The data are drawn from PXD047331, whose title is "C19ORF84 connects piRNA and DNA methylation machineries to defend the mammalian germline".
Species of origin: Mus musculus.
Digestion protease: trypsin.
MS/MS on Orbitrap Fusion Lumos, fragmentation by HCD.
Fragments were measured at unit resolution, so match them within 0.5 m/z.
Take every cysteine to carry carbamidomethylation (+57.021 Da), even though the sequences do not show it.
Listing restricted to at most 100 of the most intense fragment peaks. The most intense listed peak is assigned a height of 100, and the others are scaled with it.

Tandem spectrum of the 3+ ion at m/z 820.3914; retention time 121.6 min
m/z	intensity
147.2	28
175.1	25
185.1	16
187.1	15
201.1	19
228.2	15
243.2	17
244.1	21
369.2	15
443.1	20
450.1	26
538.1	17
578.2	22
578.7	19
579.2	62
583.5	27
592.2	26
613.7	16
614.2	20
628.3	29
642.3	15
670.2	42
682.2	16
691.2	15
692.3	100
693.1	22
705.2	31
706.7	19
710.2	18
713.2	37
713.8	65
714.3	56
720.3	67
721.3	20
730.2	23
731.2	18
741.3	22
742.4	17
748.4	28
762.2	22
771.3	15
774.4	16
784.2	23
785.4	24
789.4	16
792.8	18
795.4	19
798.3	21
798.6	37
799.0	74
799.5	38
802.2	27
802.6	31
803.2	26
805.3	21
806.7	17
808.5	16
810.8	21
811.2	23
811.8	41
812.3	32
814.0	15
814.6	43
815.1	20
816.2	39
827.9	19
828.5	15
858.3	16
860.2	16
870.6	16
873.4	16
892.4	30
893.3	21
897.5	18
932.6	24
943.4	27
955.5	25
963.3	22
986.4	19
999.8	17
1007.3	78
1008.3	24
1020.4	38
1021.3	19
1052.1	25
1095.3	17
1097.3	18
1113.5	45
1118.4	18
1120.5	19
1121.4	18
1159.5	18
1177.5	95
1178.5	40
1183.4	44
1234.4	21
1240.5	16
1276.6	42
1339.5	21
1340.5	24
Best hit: NEKAPM[Oxidation]EFGYVGIDSILEQM[Oxidation]R
Confidence: 0.99
Chemical formula: C106H167N27O36S2; Intensity explained: 38%; Cleavages seen: 15 of 20; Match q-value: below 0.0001; Order not fixed by the main ion series: N1-E2, K3-A4, P5-E7, Q19-M20
Peaks accounted for:
175.1	y1
244.1	b2
443.1	b4
450.1	y3
579.2	y4
592.2	b10^2+
670.2	b12^2+
692.3	y5
693.1	y5 M+1
720.3	y12^2+
798.3	b7-H2O
805.3	y6
814.6	p-H2O^3+
816.2	b7
827.9	b15^2+
892.4	y7
893.3	y7 M+1
963.3	b8
1007.3	y8
1008.3	y8 M+1
1020.4	b9
1021.3	b9 M+1
1120.5	y9
1177.5	y10
1178.5	y10 M+1
1183.4	b10
1276.6	y11
1339.5	b12